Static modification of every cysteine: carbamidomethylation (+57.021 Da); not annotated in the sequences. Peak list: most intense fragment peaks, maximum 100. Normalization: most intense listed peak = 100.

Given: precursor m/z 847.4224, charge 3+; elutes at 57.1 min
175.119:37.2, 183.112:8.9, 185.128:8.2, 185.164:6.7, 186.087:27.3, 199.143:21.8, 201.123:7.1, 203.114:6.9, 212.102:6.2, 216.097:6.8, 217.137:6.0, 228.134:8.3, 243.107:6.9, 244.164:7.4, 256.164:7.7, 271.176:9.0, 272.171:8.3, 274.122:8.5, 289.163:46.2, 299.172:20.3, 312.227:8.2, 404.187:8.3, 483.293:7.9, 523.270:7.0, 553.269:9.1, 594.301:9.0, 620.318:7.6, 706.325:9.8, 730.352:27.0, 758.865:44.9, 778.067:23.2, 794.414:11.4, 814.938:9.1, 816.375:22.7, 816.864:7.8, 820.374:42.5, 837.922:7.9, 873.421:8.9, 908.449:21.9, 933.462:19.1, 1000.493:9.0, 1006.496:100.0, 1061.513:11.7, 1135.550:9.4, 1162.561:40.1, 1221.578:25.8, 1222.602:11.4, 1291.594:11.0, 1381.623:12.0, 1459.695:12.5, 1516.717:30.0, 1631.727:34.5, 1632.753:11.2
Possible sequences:
  GAGQGGLALAIDGPAETQINCK[Methyl]DNR (65%)
  GAGQGGLALAIDGPAETQINCKD[Methyl]NR (20%)
Source protein: Uncharacterized protein (DPMN_118122, A0A9D4JN80); Protein positions: 2611-2635; Species: Dreissena polymorpha
Interpreted peaks under the best match: 289.163 -> y_2 | 758.865 -> y_13++ | 820.374 -> y_6 | 1162.561 -> y_9 | 175.119 -> y_1 | 1631.727 -> y_14 | 1516.717 -> y_13 | 186.087 -> b_3 | 730.352 -> y_12++ | 816.375 -> y_14++ | 908.449 -> y_16++ | 299.172 -> int GGLA | 933.462 -> y_7 | 1459.695 -> y_12 | 1061.513 -> y_8 | 1291.594 -> y_10 | 706.325 -> y_5 | 1000.493 -> y_18++ | 594.301 -> b_8-H2O | 404.187 -> y_3 | 228.134 -> int IN | 185.128 -> int LA | 256.164 -> int ALA | 523.270 -> b_7-H2O | 243.107 -> int GQG

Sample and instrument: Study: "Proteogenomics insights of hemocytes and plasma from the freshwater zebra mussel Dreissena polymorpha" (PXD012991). Derived from Dreissena polymorpha. enzyme=trypsin. For these measurements the instrument was Q Exactive.